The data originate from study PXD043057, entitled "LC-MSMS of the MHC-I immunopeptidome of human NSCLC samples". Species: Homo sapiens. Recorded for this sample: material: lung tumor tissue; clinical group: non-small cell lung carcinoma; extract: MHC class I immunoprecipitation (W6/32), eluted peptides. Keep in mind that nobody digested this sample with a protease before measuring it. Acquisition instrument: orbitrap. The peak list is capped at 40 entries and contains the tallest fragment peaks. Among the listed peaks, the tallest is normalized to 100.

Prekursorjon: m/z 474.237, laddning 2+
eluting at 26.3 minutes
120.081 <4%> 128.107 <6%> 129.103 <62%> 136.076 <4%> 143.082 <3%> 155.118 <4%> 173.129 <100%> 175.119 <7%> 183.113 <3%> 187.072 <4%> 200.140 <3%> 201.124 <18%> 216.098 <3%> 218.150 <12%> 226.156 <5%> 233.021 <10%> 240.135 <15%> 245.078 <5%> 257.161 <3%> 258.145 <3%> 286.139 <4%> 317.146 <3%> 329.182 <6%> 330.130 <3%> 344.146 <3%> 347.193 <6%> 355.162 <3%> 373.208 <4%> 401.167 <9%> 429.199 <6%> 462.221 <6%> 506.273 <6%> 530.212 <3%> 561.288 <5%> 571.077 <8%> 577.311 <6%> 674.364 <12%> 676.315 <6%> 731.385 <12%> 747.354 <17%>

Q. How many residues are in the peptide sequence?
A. A total of 9 residues.

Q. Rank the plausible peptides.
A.
#1 TVADVDEKA (prob. 0.99)

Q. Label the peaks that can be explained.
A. 173.129 a2, 183.113 b2-H2O, 187.072 internal AD, 200.140 y2-H2O, 201.124 b2, 218.150 y2, 240.135 internal EK-H2O, 245.078 internal DE, 258.145 internal EK, 286.139 internal VAD, 329.182 y3-H2O, 330.130 internal DVD, 344.146 internal VDE, 347.193 y3, 401.167 internal ADVD, 462.221 y4, 561.288 y5, 676.315 y6, 747.354 y7